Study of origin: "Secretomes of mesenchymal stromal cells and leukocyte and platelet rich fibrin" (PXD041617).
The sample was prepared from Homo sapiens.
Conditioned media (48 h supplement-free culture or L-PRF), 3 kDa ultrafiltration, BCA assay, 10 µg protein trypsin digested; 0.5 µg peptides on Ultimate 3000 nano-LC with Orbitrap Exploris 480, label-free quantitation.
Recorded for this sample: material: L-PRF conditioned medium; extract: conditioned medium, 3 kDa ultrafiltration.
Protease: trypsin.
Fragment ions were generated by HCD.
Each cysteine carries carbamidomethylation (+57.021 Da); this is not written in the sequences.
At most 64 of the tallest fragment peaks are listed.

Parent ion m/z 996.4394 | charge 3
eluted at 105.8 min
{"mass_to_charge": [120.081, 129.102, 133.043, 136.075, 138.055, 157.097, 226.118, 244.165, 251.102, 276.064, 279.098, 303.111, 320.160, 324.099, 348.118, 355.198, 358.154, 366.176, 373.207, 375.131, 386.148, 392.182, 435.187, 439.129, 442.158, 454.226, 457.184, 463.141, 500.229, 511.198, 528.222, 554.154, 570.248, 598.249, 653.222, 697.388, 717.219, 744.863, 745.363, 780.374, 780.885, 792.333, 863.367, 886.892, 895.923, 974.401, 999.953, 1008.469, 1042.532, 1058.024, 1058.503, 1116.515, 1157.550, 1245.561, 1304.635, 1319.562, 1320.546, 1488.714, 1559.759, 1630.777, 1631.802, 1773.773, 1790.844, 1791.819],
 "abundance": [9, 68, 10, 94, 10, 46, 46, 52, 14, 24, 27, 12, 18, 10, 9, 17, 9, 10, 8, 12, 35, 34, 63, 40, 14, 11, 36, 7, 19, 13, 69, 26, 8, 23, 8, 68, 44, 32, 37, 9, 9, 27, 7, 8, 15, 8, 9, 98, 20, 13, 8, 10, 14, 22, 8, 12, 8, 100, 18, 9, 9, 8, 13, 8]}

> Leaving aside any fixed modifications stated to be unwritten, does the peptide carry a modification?
Yes, record carbamylation on the N-terminus.

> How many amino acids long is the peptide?
25 amino acid residues.

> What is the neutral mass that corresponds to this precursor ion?
Computed: 2986.296 Da. Method: (m/z − 1.00728) × 3.

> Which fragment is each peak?
120.081 F immonium | 129.102 a1 | 133.043 C(cam) immonium | 136.075 Y immonium | 157.097 b1 | 226.118 int PQ | 244.165 y2 | 251.102 int YD-CO | 276.064 int CD | 279.098 int YD | 303.111 int CAA | 320.160 b2 | 324.099 int YC | 355.198 y3-H2O | 373.207 y3 | 375.131 int CDV | 386.148 int PQC | 435.187 b3 | 439.129 int DYC | 442.158 int YDY | 454.226 int PQVE | 457.184 int PQCA | 528.222 int PQCAA | 554.154 int DYCD | 598.249 b4 | 697.388 y6 | 744.863 y13(2+) | 745.363 y13(2+) M+1 | 780.374 y14(2+) | 895.923 y16(2+) | 999.953 y18-NH3(2+) | 1008.469 y18(2+) | 1042.532 y9 | 1157.550 y10 | 1304.635 y11 | 1488.714 y13 | 1559.759 y14 | 1630.777 y15 | 1773.773 y16-NH3 | 1790.844 y16

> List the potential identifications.
[Carbamyl]-LYDYCDVPQCAAPSFDCGKPQVEPK
How sure: high

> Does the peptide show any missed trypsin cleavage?
None present.

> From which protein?
Plasminogen (PLG, P00747), residues 551 to 575.

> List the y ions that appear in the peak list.
y2, y3, y6, y9, y10, y11, y13, y14, y15, y16 and y18.